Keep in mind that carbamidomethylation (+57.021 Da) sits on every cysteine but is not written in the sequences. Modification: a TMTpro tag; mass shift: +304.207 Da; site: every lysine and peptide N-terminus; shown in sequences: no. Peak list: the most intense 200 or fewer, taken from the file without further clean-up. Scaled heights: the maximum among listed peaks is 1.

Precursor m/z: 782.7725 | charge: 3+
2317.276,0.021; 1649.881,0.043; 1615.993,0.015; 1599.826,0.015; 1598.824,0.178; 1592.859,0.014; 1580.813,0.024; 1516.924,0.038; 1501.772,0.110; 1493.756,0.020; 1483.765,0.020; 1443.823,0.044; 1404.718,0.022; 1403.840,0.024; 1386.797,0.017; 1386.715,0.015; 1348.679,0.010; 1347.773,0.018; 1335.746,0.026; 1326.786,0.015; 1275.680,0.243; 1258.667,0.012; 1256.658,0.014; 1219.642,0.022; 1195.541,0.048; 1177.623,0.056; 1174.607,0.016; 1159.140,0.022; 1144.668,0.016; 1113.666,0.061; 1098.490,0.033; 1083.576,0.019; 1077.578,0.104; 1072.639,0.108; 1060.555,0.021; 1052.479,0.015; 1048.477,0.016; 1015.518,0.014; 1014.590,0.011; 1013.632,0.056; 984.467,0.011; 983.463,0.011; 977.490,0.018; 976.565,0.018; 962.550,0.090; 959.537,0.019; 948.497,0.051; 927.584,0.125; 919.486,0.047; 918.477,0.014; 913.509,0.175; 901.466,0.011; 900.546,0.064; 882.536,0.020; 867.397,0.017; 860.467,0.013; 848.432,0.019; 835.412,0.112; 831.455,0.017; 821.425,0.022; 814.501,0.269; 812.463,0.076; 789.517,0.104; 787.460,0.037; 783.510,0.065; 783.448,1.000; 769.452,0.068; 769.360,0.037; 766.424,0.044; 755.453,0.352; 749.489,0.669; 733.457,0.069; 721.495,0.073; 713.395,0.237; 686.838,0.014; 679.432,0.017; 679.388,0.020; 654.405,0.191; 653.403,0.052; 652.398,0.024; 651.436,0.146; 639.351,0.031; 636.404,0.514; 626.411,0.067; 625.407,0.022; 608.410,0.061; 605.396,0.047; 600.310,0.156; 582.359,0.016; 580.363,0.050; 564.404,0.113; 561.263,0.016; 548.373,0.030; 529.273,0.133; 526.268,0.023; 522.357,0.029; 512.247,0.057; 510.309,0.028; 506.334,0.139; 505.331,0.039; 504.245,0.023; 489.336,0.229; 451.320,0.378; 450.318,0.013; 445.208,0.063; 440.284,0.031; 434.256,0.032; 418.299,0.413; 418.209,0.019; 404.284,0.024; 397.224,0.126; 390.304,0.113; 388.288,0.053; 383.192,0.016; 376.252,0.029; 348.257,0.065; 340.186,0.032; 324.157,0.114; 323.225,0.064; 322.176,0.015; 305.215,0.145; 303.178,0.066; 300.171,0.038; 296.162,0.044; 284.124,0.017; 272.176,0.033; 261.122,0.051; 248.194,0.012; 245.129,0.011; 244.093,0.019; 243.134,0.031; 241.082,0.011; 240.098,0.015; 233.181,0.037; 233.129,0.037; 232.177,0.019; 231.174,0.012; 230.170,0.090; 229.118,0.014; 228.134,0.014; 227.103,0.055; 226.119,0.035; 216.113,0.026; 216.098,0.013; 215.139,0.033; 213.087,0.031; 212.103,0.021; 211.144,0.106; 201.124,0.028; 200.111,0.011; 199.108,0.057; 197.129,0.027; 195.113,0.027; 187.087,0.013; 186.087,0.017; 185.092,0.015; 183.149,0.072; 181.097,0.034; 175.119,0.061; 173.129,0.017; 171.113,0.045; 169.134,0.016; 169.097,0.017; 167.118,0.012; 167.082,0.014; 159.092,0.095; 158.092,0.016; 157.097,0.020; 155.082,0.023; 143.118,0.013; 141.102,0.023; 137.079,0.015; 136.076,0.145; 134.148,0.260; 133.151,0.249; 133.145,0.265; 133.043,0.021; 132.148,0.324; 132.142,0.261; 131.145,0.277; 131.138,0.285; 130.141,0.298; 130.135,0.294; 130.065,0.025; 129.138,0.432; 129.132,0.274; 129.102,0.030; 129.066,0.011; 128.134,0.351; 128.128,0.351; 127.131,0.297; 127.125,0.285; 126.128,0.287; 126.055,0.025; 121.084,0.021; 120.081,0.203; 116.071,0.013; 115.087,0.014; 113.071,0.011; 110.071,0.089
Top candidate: LAFLPPEPTYTVLAPEQR
Reliability: 99%
Intensity explained: 52%; Backbone bonds with an ion: 13 of 17; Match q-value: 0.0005; From protein: Alpha/beta hydrolase domain-containing protein 17C (Abhd17c, B5DFK7); Residues: 33-50; Neutral mass: 2345.296 Da
Peak annotations: [(749.489, "b4"), (636.404, "b3"), (129.138, "reporter ion"), (418.299, "b1"), (128.128, "reporter ion"), (128.134, "reporter ion"), (132.148, "reporter ion"), (130.141, "reporter ion"), (127.131, "reporter ion"), (130.135, "reporter ion"), (126.128, "reporter ion"), (127.125, "reporter ion"), (131.138, "reporter ion"), (131.145, "reporter ion"), (129.132, "reporter ion"), (133.145, "reporter ion"), (132.142, "reporter ion"), (134.148, "reporter ion"), (133.151, "reporter ion"), (713.395, "y6"), (489.336, "b2"), (120.081, "imm(F)"), (913.509, "y8"), (600.310, "y5"), (136.076, "imm(Y)"), (305.215, "tag ion"), (529.273, "y4"), (324.157, "int. PPE"), (390.304, "a1"), (1072.639, "b7"), (812.463, "y7"), (721.495, "a4"), (303.178, "y2"), (608.410, "a3"), (175.119, "y1"), (512.247, "y4-NH3"), (1177.623, "y10"), (121.084, "imm(F) 13C"), (158.092, "y1-NH3"), (137.079, "imm(Y) 13C"), (1256.658, "y11-H2O")]
Probably co-isolated: LPQGSLIPYLPDAVEK [z=3] - y1 451.320, y2 580.363, y3 679.432, b5 787.460, b6 900.546, y6 962.550, b7 1013.632, y9 1335.746

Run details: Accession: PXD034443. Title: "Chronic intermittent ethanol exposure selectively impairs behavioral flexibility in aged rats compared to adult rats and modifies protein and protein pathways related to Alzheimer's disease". Sample organism: Rattus norvegicus. Digest: trypsin. Note that the instrument was Q Exactive HF.